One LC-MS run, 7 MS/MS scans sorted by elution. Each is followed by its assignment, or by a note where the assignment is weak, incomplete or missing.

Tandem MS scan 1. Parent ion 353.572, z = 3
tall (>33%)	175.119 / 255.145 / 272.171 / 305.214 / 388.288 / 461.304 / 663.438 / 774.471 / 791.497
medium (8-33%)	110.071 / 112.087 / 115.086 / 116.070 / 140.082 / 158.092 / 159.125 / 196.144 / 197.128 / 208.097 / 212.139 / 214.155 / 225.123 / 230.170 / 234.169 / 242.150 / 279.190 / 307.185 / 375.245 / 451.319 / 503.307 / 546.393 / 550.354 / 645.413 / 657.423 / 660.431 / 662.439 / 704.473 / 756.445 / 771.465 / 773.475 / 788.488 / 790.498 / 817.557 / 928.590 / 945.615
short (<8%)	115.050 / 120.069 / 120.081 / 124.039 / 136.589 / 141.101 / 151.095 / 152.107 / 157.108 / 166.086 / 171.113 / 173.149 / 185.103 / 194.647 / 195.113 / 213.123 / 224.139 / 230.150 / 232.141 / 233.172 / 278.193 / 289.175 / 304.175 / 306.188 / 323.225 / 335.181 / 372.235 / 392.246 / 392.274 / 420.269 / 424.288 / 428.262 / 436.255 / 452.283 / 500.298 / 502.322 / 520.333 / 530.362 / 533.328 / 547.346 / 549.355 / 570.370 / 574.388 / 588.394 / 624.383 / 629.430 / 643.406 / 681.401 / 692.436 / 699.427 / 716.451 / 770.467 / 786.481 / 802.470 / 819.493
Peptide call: LGAIPK[TMTpro]R
Confidence: favoured
Matched peaks: imm R-NH3 at 112.09, y1-H2O at 157.11, y1-NH3 at 158.09, b2 at 171.11, y1 at 175.12, a3 at 214.16, b3-H2O at 224.14, b3 at 242.15, tag ion at 305.21, b5 at 452.28, y3 at 704.47, y4 at 817.56, y6-NH3 at 928.59, y6 at 945.62

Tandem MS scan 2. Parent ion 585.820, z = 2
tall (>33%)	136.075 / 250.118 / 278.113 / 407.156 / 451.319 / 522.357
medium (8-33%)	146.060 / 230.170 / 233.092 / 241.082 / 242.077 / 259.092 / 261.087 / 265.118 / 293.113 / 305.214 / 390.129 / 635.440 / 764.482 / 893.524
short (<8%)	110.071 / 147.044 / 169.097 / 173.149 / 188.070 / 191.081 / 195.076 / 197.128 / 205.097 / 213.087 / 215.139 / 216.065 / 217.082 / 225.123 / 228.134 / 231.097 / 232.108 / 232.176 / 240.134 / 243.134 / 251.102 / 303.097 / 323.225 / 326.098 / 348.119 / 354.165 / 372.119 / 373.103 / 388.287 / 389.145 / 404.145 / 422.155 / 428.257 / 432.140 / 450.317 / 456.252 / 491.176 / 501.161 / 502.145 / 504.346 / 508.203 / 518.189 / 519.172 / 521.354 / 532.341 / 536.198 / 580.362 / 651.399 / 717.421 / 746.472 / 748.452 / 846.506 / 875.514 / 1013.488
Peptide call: NYEEIAK[TMTpro]
Confidence: secure
Explained intensity: 77% | Protein's organism: Mus musculus | Order not fixed by the main ion series: N1-Y2
Matched peaks: imm Y at 136.08, internal-EI-CO at 215.14, internal-EI-H2O at 225.12, internal-EE-CO at 231.10, internal-EE-H2O at 241.08, internal-EI at 243.13, a2 at 250.12, internal-EE at 259.09, b2-NH3 at 261.09, internal-YE-CO at 265.12, b2 at 278.11, internal-YE at 293.11, tag ion at 305.21, b3-H2O at 389.15, b3-NH3 at 390.13, internal-YEE-H2O at 404.15, b3 at 407.16, internal-YEE at 422.16, y1 at 451.32, y2-H2O at 504.35, a4 at 508.20, b4-H2O at 518.19, b4-NH3 at 519.17, y2 at 522.36, b4 at 536.20, y3 at 635.44, y4-H2O at 746.47, y4 at 764.48, y5-H2O at 875.51, y5 at 893.52

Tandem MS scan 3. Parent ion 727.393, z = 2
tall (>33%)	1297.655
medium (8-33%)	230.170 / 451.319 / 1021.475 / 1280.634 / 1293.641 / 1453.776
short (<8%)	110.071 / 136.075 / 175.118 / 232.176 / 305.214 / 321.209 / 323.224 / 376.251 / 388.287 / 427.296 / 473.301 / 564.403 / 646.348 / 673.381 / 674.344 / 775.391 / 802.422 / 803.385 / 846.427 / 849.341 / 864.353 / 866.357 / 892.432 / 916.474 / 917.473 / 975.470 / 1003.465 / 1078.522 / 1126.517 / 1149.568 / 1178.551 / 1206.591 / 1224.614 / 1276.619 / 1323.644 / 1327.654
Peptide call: [TMTpro]-AFEEAEK[TMTpro] + a sodium ion in place of a proton (+21.982 Da) (site open)
Confidence: uncertain
Matched peaks: tag ion at 305.21, b1 at 376.25, y1 at 451.32, a4 at 775.39, y4 at 802.42, b4 at 803.39, a6 at 975.47, b6 at 1003.47, p at 1453.78

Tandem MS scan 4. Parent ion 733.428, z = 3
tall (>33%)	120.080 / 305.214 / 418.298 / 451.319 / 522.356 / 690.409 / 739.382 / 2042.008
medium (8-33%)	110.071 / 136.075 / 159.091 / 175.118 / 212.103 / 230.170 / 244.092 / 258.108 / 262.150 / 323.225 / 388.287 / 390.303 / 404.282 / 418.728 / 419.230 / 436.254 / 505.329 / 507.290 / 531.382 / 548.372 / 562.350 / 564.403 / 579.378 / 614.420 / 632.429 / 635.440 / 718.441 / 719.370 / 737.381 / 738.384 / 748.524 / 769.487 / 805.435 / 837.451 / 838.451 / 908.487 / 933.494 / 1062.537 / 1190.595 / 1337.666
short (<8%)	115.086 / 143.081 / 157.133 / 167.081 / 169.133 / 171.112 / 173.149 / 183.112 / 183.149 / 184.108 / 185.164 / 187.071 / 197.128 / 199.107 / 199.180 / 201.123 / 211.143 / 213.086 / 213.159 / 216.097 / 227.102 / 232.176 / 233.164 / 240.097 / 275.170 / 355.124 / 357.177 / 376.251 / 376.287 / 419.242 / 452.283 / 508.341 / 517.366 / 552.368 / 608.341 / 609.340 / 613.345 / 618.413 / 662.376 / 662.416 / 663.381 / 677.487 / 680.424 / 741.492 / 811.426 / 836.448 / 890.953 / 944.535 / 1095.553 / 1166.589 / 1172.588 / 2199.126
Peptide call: [TMTpro]-VTGQN[Deamidated]QEQFLLLAK[TMTpro]
Confidence: secure
Explained intensity: 37% | Protein's organism: Mus musculus | Order not fixed by the main ion series: none
Matched peaks: imm F at 120.08, tag ion at 305.21, a1 at 376.29, b1 at 404.28, y1 at 451.32, b2 at 505.33, y2 at 522.36, b3 at 562.35, y3-NH3 at 618.41, y3 at 635.44, a4 at 662.42, b4 at 690.41, y4 at 748.52, b5 at 805.44, b6 at 933.49, b7 at 1062.54, b8-H2O at 1172.59, b8 at 1190.60, b9 at 1337.67

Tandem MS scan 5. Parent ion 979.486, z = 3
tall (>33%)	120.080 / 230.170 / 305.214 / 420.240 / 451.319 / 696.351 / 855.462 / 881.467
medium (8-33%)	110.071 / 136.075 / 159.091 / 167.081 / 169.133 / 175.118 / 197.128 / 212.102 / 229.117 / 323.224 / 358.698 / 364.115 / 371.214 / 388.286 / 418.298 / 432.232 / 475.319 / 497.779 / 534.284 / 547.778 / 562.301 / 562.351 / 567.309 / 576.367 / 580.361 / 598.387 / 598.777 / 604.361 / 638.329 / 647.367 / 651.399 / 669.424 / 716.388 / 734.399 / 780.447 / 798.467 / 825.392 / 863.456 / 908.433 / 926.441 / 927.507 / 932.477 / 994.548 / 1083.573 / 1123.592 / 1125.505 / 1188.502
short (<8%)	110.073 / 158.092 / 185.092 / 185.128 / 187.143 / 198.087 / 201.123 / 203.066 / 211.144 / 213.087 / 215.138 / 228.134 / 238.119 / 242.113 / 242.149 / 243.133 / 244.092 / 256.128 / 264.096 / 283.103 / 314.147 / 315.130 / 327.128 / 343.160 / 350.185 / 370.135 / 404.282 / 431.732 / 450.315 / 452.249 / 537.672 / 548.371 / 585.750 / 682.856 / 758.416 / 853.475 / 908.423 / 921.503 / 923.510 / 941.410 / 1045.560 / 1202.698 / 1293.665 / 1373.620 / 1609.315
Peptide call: [TMTpro]-DFEETM[Oxidation]DALQADIDQLEAEK[TMTpro] picked at isotope +1
Confidence: secure
Explained intensity: 27% | Protein's organism: Mus musculus | Order not fixed by the main ion series: M6-D7, A8-L16
Matched peaks: imm F at 120.08, tag ion at 305.21, internal-QAD at 315.13, internal-TM[Oxidation]D at 364.12, b1 at 420.24, y1 at 451.32, y2-H2O at 562.35, b2 at 567.31, y2 at 580.36, y3 at 651.40, b3 at 696.35, y4 at 780.45, b4 at 825.39, b5-H2O at 908.43, b5 at 926.44, b7 at 1188.50

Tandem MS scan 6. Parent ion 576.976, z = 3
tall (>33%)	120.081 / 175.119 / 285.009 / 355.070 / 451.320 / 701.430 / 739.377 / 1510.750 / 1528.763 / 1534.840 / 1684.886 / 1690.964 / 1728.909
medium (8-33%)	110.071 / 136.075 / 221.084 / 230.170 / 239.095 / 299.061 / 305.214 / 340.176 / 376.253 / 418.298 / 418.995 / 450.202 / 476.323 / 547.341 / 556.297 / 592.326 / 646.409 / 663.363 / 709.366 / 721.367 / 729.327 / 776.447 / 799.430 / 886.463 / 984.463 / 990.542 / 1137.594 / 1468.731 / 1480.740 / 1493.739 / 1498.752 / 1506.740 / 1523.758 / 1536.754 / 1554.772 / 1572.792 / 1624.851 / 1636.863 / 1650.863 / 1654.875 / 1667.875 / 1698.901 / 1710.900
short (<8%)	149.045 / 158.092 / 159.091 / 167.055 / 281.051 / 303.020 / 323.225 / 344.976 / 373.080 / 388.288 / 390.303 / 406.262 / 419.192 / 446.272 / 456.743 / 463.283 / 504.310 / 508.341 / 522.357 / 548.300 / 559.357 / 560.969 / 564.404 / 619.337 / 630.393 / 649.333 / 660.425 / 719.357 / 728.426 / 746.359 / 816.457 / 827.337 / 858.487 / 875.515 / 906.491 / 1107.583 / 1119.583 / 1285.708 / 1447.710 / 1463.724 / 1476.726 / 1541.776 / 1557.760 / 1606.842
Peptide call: [TMTpro]-TGEAIVDAALSALR and a calcium ion in place of two protons (+37.947 Da), position not fixed by the fragments
Confidence: uncertain
Matched peaks: y1-NH3 at 158.09, y1 at 175.12, tag ion at 305.21, b1 at 406.26, y8-NH3^2 at 419.19, y4 at 446.27, b2 at 463.28, y5 at 559.36, b3 at 592.33, y6 at 630.39, b4 at 663.36, y7 at 701.43, b5 at 776.45, b6 at 875.52, y11-H2O at 1119.58, y11 at 1137.59, p at 1728.91

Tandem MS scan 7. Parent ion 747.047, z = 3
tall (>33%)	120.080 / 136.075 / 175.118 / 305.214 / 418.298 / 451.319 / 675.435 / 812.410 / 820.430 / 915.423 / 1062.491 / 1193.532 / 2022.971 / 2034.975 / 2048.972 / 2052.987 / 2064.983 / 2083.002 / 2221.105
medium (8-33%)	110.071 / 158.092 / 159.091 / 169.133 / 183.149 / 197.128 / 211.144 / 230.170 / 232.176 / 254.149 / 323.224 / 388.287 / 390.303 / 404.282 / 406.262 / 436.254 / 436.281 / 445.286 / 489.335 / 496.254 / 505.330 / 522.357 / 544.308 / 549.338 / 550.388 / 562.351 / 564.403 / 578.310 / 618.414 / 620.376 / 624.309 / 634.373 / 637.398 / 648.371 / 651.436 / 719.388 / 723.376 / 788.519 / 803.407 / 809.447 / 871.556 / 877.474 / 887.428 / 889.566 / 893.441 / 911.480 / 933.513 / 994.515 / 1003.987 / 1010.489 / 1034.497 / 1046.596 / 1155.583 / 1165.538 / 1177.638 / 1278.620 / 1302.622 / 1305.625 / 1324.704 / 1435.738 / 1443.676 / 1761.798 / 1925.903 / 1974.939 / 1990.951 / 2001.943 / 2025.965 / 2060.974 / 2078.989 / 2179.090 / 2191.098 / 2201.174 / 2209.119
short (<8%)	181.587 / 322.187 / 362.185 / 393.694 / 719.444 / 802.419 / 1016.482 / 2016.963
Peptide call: [TMTpro]-LAMQEFMILPVGASSFR + a calcium ion in place of two protons (+37.947 Da) (site open)
Confidence: probable
Matched peaks: imm F at 120.08, y1-NH3 at 158.09, y1 at 175.12, internal-PVG at 254.15, tag ion at 305.21, y2 at 322.19, a1 at 390.30, b1 at 418.30, b2 at 489.34, y4 at 496.25, b3 at 620.38, y6 at 624.31, y7 at 723.38, y8-H2O at 802.42, y8-NH3 at 803.41, y8 at 820.43, a5 at 887.43, b5 at 915.42, y9 at 933.51, a6 at 1034.50, y10 at 1046.60, b6 at 1062.49, a7 at 1165.54, y11 at 1177.64, b7 at 1193.53, y12 at 1324.70

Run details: Species of origin: Mus musculus. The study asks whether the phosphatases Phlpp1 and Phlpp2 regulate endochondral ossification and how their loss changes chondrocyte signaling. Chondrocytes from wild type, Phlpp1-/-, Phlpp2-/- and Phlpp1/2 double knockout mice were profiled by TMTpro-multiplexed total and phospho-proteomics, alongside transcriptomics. Sample conditions: material: chondrocytes; extract: total protein (unenriched); fraction: 09. Enzyme used for proteolysis: trypsin. Instrument used: Orbitrap Fusion Lumos.